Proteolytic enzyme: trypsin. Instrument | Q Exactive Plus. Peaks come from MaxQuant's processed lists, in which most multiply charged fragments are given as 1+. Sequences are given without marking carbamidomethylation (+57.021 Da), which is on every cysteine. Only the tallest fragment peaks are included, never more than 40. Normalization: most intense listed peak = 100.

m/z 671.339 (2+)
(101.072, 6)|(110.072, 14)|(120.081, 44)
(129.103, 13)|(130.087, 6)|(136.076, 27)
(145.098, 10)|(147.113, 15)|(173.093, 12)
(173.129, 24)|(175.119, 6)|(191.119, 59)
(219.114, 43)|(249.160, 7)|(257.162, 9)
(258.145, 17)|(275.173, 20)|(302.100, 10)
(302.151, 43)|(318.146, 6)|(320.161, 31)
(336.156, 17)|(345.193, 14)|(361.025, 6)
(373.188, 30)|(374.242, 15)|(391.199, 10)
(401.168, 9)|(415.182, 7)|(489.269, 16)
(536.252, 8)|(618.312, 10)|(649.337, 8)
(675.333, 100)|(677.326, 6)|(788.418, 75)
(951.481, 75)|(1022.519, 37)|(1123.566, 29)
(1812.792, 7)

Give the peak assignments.
y6 675.333, y7 788.418, y8 951.481, a2 191.119, imm F 120.081, b2 219.114, b3-H2O 302.151, y9 1022.519, b3 320.161, b4-H2O 373.188, y10 1123.566, imm Y 136.076, y2 275.173, internal TAY 336.156, y2-NH3 258.145, y4 489.269, y1 147.113, y3 374.242, y1-H2O 129.103, internal TA 173.093, internal GED 302.100, internal TA-CO 145.098, b4 391.199, y5 618.312, internal GEDV 401.168, y2-H2O 257.162, b6-H2O 649.337, b5-H2O 536.252, internal LGED 415.182, y1-NH3 130.087, imm Q 101.072, internal TAY-H2O 318.146

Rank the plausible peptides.
AFTAYLGEDVQK, probability 99%

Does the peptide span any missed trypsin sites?
No missed sites.

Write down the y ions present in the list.
y1, y2, y3, y4, y5, y6, y7, y8, y9 and y10.

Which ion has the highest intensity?
m/z 675.333: y6, the last 6 residues (GEDVQK), charge 1+.

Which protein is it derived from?
S-formylglutathione hydrolase (fghA, A0A7H8UEX0), residues 180 to 191.